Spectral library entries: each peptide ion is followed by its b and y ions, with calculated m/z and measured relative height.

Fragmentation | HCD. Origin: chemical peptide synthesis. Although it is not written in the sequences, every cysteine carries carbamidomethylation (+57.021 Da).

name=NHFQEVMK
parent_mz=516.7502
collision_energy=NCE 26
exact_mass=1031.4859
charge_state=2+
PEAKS
147.113/31 <y1>
252.109/85 <b2>
278.153/30 <y2>
328.643/3 <b5++>
377.222/13 <y3>
378.177/1 <b6++>
399.178/15 <b3>
459.729/65 <y7++>
506.264/7 <y4>
527.236/6 <b4>
634.323/21 <y5>
656.279/24 <b5>
755.347/35 <b6>
781.391/100 <y6>
886.388/15 <b7>
918.450/1 <y7>
//

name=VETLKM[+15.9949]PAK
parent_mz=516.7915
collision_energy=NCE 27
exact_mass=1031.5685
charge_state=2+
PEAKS
147.113/21 <y1>
229.118/72 <b2>
315.203/17 <y3>
330.166/20 <b3>
402.736/98 <y7++>
443.250/5 <b4>
443.739/4 <b8++>
462.238/16 <y4>
467.257/54 <y8++>
571.345/6 <b5>
590.333/30 <y5>
703.417/24 <y6>
718.380/12 <b6>
804.465/100 <y7>
886.470/19 <b8>
933.507/17 <y8>
//

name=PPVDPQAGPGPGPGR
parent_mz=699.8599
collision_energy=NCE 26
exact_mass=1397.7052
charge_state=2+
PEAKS
195.113/3 <b2>
294.181/7 <b3>
329.193/1 <y3>
409.208/97 <b4>
483.267/3 <y5>
495.759/8 <y11++>
553.273/3 <y12++>
634.320/1 <b6>
637.342/6 <y7>
651.333/46 <y14++>
694.363/10 <y8>
705.357/4 <b7>
762.378/3 <b8>
765.400/4 <y9>
893.459/1 <y10>
916.452/3 <b10>
990.512/100 <y11>
1105.538/12 <y12>
1204.607/5 <y13>
1301.660/4 <y14>
//

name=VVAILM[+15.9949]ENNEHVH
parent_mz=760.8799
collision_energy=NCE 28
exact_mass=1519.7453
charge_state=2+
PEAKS
156.077/25 <y1>
199.144/46 <b2>
255.145/9 <y2>
270.181/100 <b3>
383.265/37 <b4>
392.204/15 <y3>
496.349/10 <b5>
513.209/13 <y8++>
521.247/6 <y4>
569.751/33 <y9++>
626.293/25 <y10++>
633.811/1 <b11++>
635.290/8 <y5>
643.385/4 <b6>
661.812/50 <y11++>
711.346/10 <y12++>
749.333/17 <y6>
772.427/2 <b7>
878.375/25 <y7>
886.470/1 <b8>
1000.513/1 <b9>
1025.411/48 <y8>
1129.556/2 <b10>
1138.495/52 <y9>
1251.579/10 <y10>
1266.615/3 <b11>
1322.616/17 <y11>
1365.683/4 <b12>
//

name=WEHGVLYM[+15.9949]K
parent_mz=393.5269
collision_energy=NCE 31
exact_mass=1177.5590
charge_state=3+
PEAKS
147.113/40 <y1>
285.651/8 <y4++>
294.148/88 <y2>
432.226/24 <y7++>
453.188/4 <b3>
457.212/100 <y3>
496.747/16 <y8++>
510.210/13 <b4>
570.296/73 <y4>
609.278/18 <b5>
669.364/4 <y5>
722.362/4 <b6>
726.385/35 <y6>
//

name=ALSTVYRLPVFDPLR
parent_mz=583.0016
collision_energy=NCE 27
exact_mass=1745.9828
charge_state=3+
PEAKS
175.119/2 <y1>
185.128/22 <b2>
193.132/1 <y3++>
250.645/1 <y4++>
272.160/4 <b3>
288.203/1 <y2>
324.179/1 <y5++>
373.208/1 <b4>
385.256/20 <y3>
396.224/1 <b7++>
422.240/4 <y7++>
452.766/1 <b8++>
472.277/1 <b5>
478.782/1 <y8++>
500.283/2 <y4>
501.293/1 <b9++>
550.827/1 <b10++>
556.832/2 <y9++>
638.364/27 <y10++>
647.351/7 <y5>
687.898/16 <y11++>
738.422/19 <y12++>
746.420/2 <y6>
781.938/100 <y13++>
786.943/1 <b14++>
791.441/1 <b7>
838.480/1 <y14++>
843.472/4 <y7>
904.525/2 <b8>
956.556/1 <y8>
1100.646/1 <b10>
//

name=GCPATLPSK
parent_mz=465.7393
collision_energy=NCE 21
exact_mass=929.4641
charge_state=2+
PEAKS
147.113/1 <y1>
218.059/41 <b2>
315.112/1 <b3>
331.198/5 <y3>
357.213/72 <y7++>
386.149/1 <b4>
437.229/1 <y8++>
444.282/1 <y4>
487.197/1 <b5>
545.329/3 <y5>
600.281/1 <b6>
616.366/2 <y6>
713.419/100 <y7>
//

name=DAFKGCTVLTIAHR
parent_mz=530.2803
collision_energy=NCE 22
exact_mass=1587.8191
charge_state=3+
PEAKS
175.119/10 <y1>
187.071/6 <b2>
248.653/9 <y4++>
299.177/33 <y5++>
312.178/9 <y2>
334.140/4 <b3>
355.719/30 <y6++>
383.215/62 <y3>
390.671/9 <b7++>
440.205/24 <b8++>
496.299/58 <y4>
496.747/17 <b9++>
547.271/25 <b10++>
564.303/21 <y10++>
597.347/100 <y5>
628.351/7 <y11++>
701.885/28 <y12++>
707.861/8 <b13++>
710.431/94 <y6>
780.334/35 <b7>
879.403/67 <b8>
//

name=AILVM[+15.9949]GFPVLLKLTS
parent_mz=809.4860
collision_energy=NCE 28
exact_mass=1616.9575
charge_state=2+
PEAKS
185.128/51 <b2>
207.098/18 <y2>
298.213/100 <b3>
397.281/28 <b4>
448.277/53 <y4>
544.316/17 <b5>
561.361/20 <y5>
660.883/19 <y12++>
748.406/36 <b7>
870.566/74 <y8>
1074.656/38 <y10>
1221.691/73 <y11>
1320.760/26 <y12>
//

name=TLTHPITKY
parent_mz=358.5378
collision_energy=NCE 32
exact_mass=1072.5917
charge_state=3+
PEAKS
182.081/42 <y1>
215.139/22 <b2>
227.126/1 <b4++>
310.176/49 <y2>
311.184/24 <y5++>
379.713/23 <y6++>
411.224/62 <y3>
430.237/9 <y7++>
453.246/2 <b4>
486.779/5 <y8++>
524.308/14 <y4>
550.298/5 <b5>
621.361/100 <y5>
663.382/3 <b6>
758.420/4 <y6>
859.467/1 <y7>
//

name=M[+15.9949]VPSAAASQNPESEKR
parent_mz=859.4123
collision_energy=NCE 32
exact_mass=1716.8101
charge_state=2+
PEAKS
175.119/4 <y1>
247.111/12 <b2>
303.214/4 <y2>
344.164/2 <b3>
432.257/2 <y3>
519.289/3 <y4>
573.270/3 <b6>
573.281/3 <y10++>
608.799/2 <y11++>
644.307/8 <b7>
644.318/8 <y12++>
687.834/2 <y13++>
736.360/71 <y14++>
745.384/12 <y6>
859.427/100 <y7>
987.485/5 <y8>
1074.517/15 <y9>
1145.555/13 <y10>
1216.592/12 <y11>
1287.629/5 <y12>
1374.661/4 <y13>
1471.714/31 <y14>
//

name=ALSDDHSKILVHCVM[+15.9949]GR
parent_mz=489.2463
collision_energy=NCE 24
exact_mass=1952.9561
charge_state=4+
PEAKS
175.119/1 <y1>
185.128/6 <b2>
272.160/1 <b3>
379.176/1 <y3>
388.171/1 <y6++>
437.705/1 <y7++>
439.237/1 <y11+++>
439.570/1 <b12+++>
478.244/1 <y4>
484.246/1 <b9++>
484.924/2 <y12+++>
494.247/1 <y8++>
523.266/3 <y13+++>
550.789/1 <y9++>
561.608/3 <y14+++>
590.619/100 <y15+++>
593.955/1 <b16+++>
614.836/1 <y10++>
628.314/9 <y16+++>
638.275/1 <y5>
658.352/1 <y11++>
658.852/1 <b12++>
726.882/1 <y12++>
775.334/1 <y6>
784.395/1 <y13++>
//

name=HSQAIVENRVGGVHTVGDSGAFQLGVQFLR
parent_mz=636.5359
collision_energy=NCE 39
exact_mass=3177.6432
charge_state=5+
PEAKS
175.119/41 <y1>
225.098/40 <b2>
288.203/11 <y2>
353.157/7 <b3>
424.194/9 <b4>
435.271/20 <y3>
495.595/21 <b14+++>
529.278/26 <b15+++>
537.278/8 <b5>
562.301/6 <b16+++>
563.330/39 <y4>
581.308/9 <b17+++>
596.315/2 <b11++>
618.348/2 <y11++>
619.650/17 <b18+++>
624.826/9 <b12++>
648.661/9 <b19+++>
662.398/8 <y5>
667.668/33 <b20+++>
674.360/23 <b13++>
682.357/6 <y20+++>
691.347/15 <b21+++>
719.420/100 <y6>
742.889/11 <b14++>
793.413/7 <b15++>
805.428/3 <y23+++>
832.504/44 <y7>
871.458/3 <b17++>
915.467/3 <b27+++>
928.972/4 <b18++>
960.562/6 <y8>
1000.998/4 <b20++>
1036.517/6 <b21++>
//

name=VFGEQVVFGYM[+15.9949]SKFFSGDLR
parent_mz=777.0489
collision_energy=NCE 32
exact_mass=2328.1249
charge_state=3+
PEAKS
175.119/11 <y1>
247.144/43 <b2>
288.203/100 <y2>
304.166/22 <b3>
403.230/4 <y3>
433.208/10 <b4>
460.251/7 <y4>
485.261/5 <y8++>
528.777/1 <y9++>
547.283/14 <y5>
561.267/18 <b5>
602.295/6 <y10++>
660.335/13 <b6>
683.827/7 <y11++>
694.352/20 <y6>
712.337/25 <y12++>
744.863/1 <b13++>
759.404/5 <b7>
785.872/51 <y13++>
835.406/49 <y14++>
841.420/29 <y7>
884.940/26 <y15++>
948.969/12 <y16++>
969.515/7 <y8>
1013.491/4 <y17++>
1042.001/30 <y18++>
1056.547/13 <y9>
1203.583/6 <y10>
1366.646/3 <y11>
1423.667/8 <y12>
1570.736/6 <y13>
1669.804/1 <y14>
//